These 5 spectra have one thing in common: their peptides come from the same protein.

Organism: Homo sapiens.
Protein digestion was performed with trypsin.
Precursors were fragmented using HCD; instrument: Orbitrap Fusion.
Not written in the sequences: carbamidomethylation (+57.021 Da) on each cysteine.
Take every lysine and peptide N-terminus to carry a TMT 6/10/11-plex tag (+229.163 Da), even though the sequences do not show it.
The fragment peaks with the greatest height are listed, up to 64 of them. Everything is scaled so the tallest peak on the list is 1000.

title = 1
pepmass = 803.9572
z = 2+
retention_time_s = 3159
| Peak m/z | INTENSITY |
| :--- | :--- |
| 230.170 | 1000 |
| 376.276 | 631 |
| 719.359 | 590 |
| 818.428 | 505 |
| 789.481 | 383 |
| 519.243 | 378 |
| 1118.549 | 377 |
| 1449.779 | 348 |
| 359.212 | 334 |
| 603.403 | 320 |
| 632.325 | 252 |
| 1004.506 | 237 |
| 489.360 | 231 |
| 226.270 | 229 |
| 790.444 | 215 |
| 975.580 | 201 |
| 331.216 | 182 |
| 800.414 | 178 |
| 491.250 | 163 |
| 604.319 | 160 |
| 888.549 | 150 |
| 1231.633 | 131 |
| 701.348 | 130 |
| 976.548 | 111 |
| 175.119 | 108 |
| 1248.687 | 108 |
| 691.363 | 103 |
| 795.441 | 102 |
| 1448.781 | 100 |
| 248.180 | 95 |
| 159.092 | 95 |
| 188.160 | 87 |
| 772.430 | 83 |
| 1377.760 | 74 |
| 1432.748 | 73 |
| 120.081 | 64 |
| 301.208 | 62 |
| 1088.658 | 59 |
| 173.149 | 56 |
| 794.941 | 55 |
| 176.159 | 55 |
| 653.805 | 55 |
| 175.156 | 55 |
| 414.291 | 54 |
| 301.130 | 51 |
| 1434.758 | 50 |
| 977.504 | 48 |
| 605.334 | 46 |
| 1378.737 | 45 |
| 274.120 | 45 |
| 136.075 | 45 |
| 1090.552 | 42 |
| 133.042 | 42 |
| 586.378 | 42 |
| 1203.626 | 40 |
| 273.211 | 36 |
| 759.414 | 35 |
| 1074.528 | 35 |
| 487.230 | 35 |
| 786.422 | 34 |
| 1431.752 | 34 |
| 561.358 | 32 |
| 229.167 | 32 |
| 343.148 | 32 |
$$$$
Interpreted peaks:
- 376.276: y1 +K
- 489.360: y2 +I
- 603.403: y3 +N
- 789.481: y4 +W
- 888.549: y5 +V
- 975.580: y6 +S
- 1088.658: y7 +L
- 1248.687: y8 +C
- 359.212: b1 +E
- 519.243: b2 +C
- 632.325: b3 +L
- 719.359: b4 +S
- 818.428: b5 +V
- 1004.506: b6 +W
- 1118.549: b7 +N
- 1231.633: b8 +I
- 586.378: y3-NH3
- 701.348: b4-H2O
- 800.414: b5-H2O
- 331.216: a1
- 491.250: a2
- 691.363: a4
- 1090.552: a7
- 794.941: precursor-H2O 2+
- 795.441: precursor-NH3 2+
- 274.120: int(CL)
- 301.130: int(WN)
- 487.230: int(SVWN)
- 133.042: Imm-C(cam)
- 159.092: Imm-W
- 230.170: tag ion
Top candidate: ECLSVWNIK
Probability correct: 0.99
Alternative assignments: nothing close

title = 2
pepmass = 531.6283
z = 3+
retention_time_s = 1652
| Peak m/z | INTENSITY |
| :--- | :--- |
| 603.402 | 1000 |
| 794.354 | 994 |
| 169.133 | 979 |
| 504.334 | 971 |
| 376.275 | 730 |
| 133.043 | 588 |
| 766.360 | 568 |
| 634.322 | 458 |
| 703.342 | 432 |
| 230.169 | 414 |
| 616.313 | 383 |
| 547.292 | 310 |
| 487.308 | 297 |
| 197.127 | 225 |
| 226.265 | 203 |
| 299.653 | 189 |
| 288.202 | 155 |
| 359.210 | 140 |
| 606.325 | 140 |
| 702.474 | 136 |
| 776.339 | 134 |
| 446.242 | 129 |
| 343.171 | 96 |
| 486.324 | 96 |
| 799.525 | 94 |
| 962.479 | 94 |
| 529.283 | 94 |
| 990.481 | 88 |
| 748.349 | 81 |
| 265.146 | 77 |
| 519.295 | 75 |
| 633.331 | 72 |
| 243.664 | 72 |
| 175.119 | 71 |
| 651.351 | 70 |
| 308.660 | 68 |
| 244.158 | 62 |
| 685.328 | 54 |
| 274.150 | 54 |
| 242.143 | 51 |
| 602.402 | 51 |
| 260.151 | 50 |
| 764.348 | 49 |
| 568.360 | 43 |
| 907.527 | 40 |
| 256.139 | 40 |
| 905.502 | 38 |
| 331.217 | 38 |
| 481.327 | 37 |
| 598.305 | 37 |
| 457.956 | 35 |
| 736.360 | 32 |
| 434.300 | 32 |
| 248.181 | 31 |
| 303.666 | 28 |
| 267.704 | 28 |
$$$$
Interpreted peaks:
- 376.275: y1 +K
- 504.334: y2 +Q
- 603.402: y3 +V
- 702.474: y4 +V
- 799.525: y5 +P
- 359.210: b1 +E
- 446.242: b2 +S
- 547.292: b3 +T
- 634.322: b4 +S
- 794.354: b5 +C
- 990.481: b7 +PV
- 486.324: y2-H2O
- 487.308: y2-NH3
- 244.158: y2-NH3 2+
- 529.283: b3-H2O
- 616.313: b4-H2O
- 776.339: b5-H2O
- 331.217: a1
- 519.295: a3
- 606.325: a4
- 766.360: a5
- 962.479: a7
- 169.133: int(PV-CO)
- 197.127: int(PV)
- 133.043: Imm-C(cam)
- 230.169: tag ion
Top candidate: ESTSCPVVQK
Probability correct: 0.99
Alternative assignments: nothing close

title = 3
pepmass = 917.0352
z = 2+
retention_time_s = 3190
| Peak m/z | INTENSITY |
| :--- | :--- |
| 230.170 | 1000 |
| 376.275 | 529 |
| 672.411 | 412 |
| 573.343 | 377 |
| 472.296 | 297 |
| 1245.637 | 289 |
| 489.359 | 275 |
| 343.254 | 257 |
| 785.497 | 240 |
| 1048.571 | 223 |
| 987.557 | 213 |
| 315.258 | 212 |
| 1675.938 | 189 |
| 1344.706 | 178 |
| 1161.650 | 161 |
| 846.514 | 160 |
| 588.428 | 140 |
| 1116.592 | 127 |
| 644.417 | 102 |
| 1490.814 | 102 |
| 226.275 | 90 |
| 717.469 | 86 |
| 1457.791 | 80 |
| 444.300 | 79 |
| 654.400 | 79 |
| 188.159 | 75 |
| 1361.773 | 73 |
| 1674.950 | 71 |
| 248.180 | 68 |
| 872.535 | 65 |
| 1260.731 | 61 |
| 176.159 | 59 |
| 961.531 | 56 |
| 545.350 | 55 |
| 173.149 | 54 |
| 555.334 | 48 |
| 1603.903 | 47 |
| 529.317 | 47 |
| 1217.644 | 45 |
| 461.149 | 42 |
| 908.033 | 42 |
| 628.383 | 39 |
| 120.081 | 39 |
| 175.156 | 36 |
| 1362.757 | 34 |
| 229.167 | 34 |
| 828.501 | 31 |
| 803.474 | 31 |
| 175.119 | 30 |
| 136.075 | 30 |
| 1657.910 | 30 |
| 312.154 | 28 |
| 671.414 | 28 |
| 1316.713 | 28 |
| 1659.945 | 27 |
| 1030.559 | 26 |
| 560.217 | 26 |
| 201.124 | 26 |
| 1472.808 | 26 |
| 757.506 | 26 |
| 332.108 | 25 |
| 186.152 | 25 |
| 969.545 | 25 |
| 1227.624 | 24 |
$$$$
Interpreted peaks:
- 376.275: y1 +K
- 489.359: y2 +I
- 588.428: y3 +V
- 717.469: y4 +E
- 846.514: y5 +E
- 961.531: y6 +D
- 1048.571: y7 +S
- 1161.650: y8 +I
- 1260.731: y9 +V
- 1361.773: y10 +T
- 1490.814: y11 +E
- 343.254: b1 +I
- 472.296: b2 +E
- 573.343: b3 +T
- 672.411: b4 +V
- 785.497: b5 +I
- 872.535: b6 +S
- 987.557: b7 +D
- 1116.592: b8 +E
- 1245.637: b9 +E
- 1344.706: b10 +V
- 1457.791: b11 +I
- 828.501: y5-H2O
- 1030.559: y7-H2O
- 1472.808: y11-H2O
- 555.334: b3-H2O
- 654.400: b4-H2O
- 969.545: b7-H2O
- 1227.624: b9-H2O
- 315.258: a1
- 444.300: a2
- 545.350: a3
- 644.417: a4
- 757.506: a5
- 1217.644: a9
- 1316.713: a10
- 908.033: precursor-H2O 2+
- 201.124: int(TV)
- 332.108: int(SDE)
- 461.149: int(SDEE)
- 230.170: tag ion
Top candidate: IETVISDEEVIK
Probability correct: 0.99
Alternative assignments: nothing close

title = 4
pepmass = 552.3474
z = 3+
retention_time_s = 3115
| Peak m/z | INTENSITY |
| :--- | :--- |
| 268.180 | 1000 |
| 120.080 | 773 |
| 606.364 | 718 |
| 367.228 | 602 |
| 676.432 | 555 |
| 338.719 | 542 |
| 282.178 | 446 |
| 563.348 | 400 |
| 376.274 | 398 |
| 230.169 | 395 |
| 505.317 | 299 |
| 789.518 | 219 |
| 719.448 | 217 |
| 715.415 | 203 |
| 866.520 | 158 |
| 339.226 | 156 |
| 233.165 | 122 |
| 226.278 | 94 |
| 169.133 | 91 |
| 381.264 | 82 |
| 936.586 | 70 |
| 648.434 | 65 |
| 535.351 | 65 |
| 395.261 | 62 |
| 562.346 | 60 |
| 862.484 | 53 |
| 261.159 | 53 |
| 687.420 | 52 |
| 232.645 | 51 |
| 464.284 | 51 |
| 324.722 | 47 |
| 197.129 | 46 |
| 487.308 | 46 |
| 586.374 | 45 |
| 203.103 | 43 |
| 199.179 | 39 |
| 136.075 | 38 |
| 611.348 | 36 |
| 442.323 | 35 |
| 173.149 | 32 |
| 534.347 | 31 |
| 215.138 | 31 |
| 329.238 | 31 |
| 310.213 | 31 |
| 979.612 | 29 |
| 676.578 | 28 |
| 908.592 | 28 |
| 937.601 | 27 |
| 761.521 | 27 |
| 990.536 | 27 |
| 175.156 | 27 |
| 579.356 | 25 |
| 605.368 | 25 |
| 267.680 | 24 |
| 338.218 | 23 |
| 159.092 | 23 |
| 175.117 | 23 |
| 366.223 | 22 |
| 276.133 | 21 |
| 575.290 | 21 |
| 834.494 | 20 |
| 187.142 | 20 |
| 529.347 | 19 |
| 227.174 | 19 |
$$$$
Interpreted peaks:
- 376.274: y1 +K
- 505.317: y2 +E
- 606.364: y3 +T
- 719.448: y4 +I
- 866.520: y5 +F
- 367.228: b1 +H
- 464.284: b2 +P
- 232.645: b2 2+
- 563.348: b3 +V
- 282.178: b3 2+
- 676.432: b4 +L
- 338.719: b4 2+
- 789.518: b5 +I
- 395.261: b5 2+
- 936.586: b6 +F
- 487.308: y2-H2O
- 535.351: a3
- 648.434: a4
- 761.521: a5
- 908.592: a6
- 169.133: int(PV-CO)
- 187.142: int(IT-CO)
- 197.129: int(PV)
- 199.179: int(LI-CO)
- 215.138: int(IT)
- 227.174: int(LI)
- 233.165: int(IF-CO)
- 261.159: int(IF)
- 310.213: int(PVL)
- 120.080: Imm-F
- 230.169: tag ion
Top candidate: HPVLIFITEK
Probability correct: 0.99
Alternative assignments: nothing close

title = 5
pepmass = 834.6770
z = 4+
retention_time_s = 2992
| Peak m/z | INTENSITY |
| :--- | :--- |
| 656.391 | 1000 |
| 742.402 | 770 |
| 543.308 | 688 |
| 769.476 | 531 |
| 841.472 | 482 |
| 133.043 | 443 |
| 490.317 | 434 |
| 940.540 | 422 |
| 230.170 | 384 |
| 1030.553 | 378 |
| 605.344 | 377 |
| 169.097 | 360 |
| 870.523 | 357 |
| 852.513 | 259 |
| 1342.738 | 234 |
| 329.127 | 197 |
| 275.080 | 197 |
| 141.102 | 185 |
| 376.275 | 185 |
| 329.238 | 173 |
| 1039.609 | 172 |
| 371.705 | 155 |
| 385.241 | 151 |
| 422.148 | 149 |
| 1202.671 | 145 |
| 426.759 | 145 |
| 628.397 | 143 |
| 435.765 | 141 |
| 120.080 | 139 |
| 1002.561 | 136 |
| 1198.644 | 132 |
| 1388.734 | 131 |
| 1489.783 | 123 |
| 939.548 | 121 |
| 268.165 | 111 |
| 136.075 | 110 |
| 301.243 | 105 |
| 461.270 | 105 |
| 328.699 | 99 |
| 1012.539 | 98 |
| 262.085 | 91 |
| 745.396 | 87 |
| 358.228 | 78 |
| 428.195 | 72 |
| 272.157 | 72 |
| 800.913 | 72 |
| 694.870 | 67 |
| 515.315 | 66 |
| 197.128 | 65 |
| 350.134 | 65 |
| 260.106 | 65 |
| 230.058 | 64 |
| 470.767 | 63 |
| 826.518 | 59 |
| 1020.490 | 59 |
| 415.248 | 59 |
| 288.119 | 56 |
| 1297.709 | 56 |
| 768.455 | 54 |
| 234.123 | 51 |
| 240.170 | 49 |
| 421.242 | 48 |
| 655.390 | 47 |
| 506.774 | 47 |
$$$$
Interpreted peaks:
- 376.275: y1 +K
- 490.317: y2 +N
- 605.344: y3 +D
- 742.402: y4 +H
- 371.705: y4 2+
- 841.472: y5 +V
- 421.242: y5 2+
- 940.540: y6 +V
- 1039.609: y7 +V
- 1202.671: y8 +Y
- 1388.734: y10 +GE
- 694.870: y10 2+
- 1489.783: y11 +T
- 745.396: y11 2+
- 358.228: b1 +Q
- 415.248: b2 +G
- 543.308: b3 +Q
- 656.391: b4 +I
- 769.476: b5 +I
- 870.523: b6 +T
- 1030.553: b7 +C
- 1198.644: b9 +PA
- 1297.709: b10 +V
- 800.913: y12-NH3 2+
- 852.513: b6-H2O
- 1012.539: b7-H2O
- 515.315: a3
- 628.397: a4
- 1002.561: a7
- 141.102: int(PA-CO)
- 169.097: int(PA)
- 260.106: int(VC)
- 262.085: int(TC)
- 268.165: int(PAV)
- 275.080: int(CN)
- 288.119: int(TGE)
- 329.127: int(CPA)
- 350.134: int(GEY)
- 422.148: int(CNF)
- 428.195: int(CPAV)
- 120.080: Imm-F
- 133.043: Imm-C(cam)
- 136.075: Imm-Y
- 230.170: tag ion
Top candidate: QGQIITCPAVCNFQTGEYVVVHDNK
Probability correct: 0.99
Alternative assignments: nothing close

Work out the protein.
Nucleolar protein 11 (NOL11, Q9H8H0).

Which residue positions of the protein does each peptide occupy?
QGQIITCPAVCNFQTGEYVVVHDNK (61-85), IETVISDEEVIK (143-154), HPVLIFITEK (164-173), ECLSVWNIK (285-293), ESTSCPVVQK (574-583).

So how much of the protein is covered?
66 of 719 amino acid residues (9%).